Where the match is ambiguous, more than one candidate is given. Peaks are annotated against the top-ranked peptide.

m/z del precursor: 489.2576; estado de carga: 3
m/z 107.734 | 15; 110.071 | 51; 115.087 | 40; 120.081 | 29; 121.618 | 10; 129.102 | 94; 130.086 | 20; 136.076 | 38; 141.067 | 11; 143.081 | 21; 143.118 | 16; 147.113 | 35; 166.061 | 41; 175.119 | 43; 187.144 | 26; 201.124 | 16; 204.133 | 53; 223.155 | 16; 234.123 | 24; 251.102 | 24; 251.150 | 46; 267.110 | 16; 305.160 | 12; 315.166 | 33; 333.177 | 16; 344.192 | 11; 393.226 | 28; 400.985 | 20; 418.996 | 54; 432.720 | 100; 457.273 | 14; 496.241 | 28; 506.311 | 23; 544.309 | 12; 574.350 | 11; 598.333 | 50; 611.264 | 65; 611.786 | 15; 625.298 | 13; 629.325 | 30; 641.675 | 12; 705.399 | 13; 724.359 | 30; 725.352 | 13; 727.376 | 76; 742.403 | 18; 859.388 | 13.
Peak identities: y1-H2O = 129.102, y1-NH3 = 130.086, Imm-Y = 136.076, y1 = 147.113, y2 = 204.133, b7^2 = 315.166, y3 = 333.177, KGGT internal = 344.192, y4 = 496.241, y5 = 611.264, b7 = 629.325, y6 = 724.359, b8 = 742.403
Proposed sequence: ADVKGGTIIDYEGK
Estimated probability: 99%
Modified residues: none; Formula: C64H104N16O23; Calculated monoisotopic mass: 1464.7460 Da; Precursor error: +3.4 ppm; Matched intensity: 34%; Backbone bonds with an ion: 7 of 13; Protein match: UTP--glucose-1-phosphate uridylyltransferase (ASPBRDRAFT_59659, A0A1L9U4G0); Location: 296-309; Protein's organism: Aspergillus brasiliensis; Neutral mass: 1464.751 Da; Order not fixed by the main ion series: A1-T7

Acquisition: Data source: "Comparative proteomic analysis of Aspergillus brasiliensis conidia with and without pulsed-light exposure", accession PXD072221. Derived from Aspergillus brasiliensis CBS 101740. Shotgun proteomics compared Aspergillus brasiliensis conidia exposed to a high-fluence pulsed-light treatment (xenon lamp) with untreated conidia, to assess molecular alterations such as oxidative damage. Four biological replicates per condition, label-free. The sample: strain: CBS 101740; material: conidia; treatment: pulsed light; dose: 1.24 J/cm2. Proteolysis was carried out with trypsin. Instrument of acquisition: Q Exactive HF.